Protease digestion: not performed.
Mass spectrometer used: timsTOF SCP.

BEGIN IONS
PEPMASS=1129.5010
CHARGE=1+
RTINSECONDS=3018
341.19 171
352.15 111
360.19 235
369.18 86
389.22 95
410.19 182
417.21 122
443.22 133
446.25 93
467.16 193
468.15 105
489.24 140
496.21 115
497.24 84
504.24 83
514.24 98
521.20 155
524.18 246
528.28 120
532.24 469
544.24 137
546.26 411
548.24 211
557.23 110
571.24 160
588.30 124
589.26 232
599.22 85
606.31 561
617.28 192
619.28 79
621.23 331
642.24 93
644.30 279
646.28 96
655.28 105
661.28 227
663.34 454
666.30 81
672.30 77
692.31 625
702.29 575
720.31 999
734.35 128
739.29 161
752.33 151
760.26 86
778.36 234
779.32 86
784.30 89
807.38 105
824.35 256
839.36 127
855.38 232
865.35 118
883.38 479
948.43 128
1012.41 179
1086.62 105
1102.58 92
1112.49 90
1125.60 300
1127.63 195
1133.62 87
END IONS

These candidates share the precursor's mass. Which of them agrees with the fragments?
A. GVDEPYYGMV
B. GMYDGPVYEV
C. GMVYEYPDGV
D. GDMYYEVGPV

GMYDGPVYEV, option B.

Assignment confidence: very strong, 99%
Labelled peaks: 720.31 is b7, 692.31 is a7, 702.29 is b7-18, 606.31 is y5, 883.38 is b8, 663.34 is y6, 621.23 is b6, 524.18 is b5, 360.19 is internal-PVY, 778.36 is y7, 855.38 is a8, 467.16 is b4, 410.19 is y3, 1012.41 is b9, 489.24 is internal-PVYE, 588.30 is y5-18, 417.21 is internal-GPVY, 865.35 is b8-18, 369.18 is internal-DGPV